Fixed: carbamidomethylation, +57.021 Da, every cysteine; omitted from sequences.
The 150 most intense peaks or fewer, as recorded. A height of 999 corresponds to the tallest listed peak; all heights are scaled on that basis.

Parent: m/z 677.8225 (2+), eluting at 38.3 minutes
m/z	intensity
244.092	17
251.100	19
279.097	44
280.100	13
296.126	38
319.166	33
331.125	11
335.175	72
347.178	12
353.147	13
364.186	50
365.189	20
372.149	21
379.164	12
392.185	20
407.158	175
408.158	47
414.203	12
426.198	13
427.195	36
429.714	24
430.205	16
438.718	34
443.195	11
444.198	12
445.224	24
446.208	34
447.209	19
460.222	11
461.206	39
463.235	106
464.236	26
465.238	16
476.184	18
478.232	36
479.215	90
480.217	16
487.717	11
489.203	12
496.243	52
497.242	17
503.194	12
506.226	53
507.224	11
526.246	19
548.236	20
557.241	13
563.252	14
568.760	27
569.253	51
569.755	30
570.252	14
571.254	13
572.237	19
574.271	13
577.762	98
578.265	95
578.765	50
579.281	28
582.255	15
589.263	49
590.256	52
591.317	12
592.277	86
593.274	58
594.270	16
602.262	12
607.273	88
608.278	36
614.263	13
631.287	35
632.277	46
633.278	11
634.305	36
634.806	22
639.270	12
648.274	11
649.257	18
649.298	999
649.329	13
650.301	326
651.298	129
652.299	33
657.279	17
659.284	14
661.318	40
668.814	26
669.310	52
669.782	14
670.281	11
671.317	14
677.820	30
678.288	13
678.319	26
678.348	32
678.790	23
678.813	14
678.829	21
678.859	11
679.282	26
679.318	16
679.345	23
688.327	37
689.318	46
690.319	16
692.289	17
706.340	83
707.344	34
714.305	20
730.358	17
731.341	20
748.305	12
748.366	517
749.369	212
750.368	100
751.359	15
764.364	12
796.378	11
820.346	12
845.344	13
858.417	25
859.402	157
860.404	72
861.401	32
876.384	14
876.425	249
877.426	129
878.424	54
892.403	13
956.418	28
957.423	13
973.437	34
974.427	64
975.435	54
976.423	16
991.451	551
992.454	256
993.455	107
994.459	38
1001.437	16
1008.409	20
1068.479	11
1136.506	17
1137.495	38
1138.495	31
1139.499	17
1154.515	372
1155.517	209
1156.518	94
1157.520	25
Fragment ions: 335.175 (y3 +GMK); 463.235 (y4 +Q); 592.277 (y5 +E); 649.298 (y6 +G); 748.366 (y7 +V); 876.425 (y8 +Q); 438.718 (y8^2); 991.451 (y9 +D); 1154.515 (y10 +Y); 577.762 (y10^2); 634.305 (y11^2 +L); 364.186 (b3 +SLY); 479.215 (b4 +D); 607.273 (b5 +Q); 706.340 (b6 +V); 892.403 (b8 +GE); 445.224 (y4-H2O); 446.208 (y4-NH3); 574.271 (y5-H2O); 631.287 (y6-H2O); 632.277 (y6-NH3); 730.358 (y7-H2O); 731.341 (y7-NH3); 858.417 (y8-H2O); 859.402 (y8-NH3); 429.714 (y8-H2O^2); 430.205 (y8-NH3^2); 973.437 (y9-H2O); 974.427 (y9-NH3); 487.717 (y9-NH3^2); 1136.506 (y10-H2O); 1137.495 (y10-NH3); 568.760 (y10-H2O^2); 569.253 (y10-NH3^2); 461.206 (b4-H2O); 589.263 (b5-H2O); 688.327 (b6-H2O); 689.318 (b6-NH3); 579.281 (a5); 678.348 (a6); 668.814 (prec-H2O^2); 669.310 (prec-NH3^2); 677.820 (prec^2); 244.092 (internal DQ); 279.097 (internal YD); 372.149 (internal GEQG); 392.185 (internal LYD); 407.158 (internal YDQ); 506.226 (internal YDQV); 280.100 (internal YD isotope); 365.189 (b3 isotope); 408.158 (internal YDQ isotope); 447.209 (y4-NH3 isotope); 464.236 (y4 isotope); 465.238 (y4 2nd isotope); 480.217 (b4 isotope); 569.755 (y10-NH3^2 isotope); 570.252 (y10-NH3^2 2nd isotope); 578.265 (y10^2 isotope); 578.765 (y10^2 2nd isotope); 608.278 (b5 isotope); 633.278 (y6-NH3 isotope); 634.806 (y11^2 isotope); 650.301 (y6 isotope); 678.319 (prec^2 isotope); 690.319 (b6-NH3 isotope); 707.344 (b6 isotope); 749.369 (y7 isotope); 750.368 (y7 2nd isotope); 860.404 (y8-NH3 isotope); 861.401 (y8-NH3 2nd isotope); 877.426 (y8 isotope); 878.424 (y8 2nd isotope); 975.435 (y9-NH3 isotope); 992.454 (y9 isotope); 993.455 (y9 2nd isotope); 994.459 (y9 3rd isotope); 1138.495 (y10-NH3 isotope); 1139.499 (y10-NH3 2nd isotope); 1155.517 (y10 isotope); 1156.518 (y10 2nd isotope); 1157.520 (y10 3rd isotope)
Matches:
1) SLYDQVGEQGMK, probability 0.99
PTMs: none
Monoisotopic mass: 1353.6235 Da
Explained intensity: 84%
Backbone bonds with an ion: 9 of 11
Order not fixed by the main ion series: G10-K12

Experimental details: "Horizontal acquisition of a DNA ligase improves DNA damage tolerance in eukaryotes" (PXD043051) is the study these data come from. In terms of species, the sample is from Adineta vaga. Sample details: material: whole animal soluble protein extract. Proteolytic enzyme: trypsin. Which instrument? timsTOF Pro.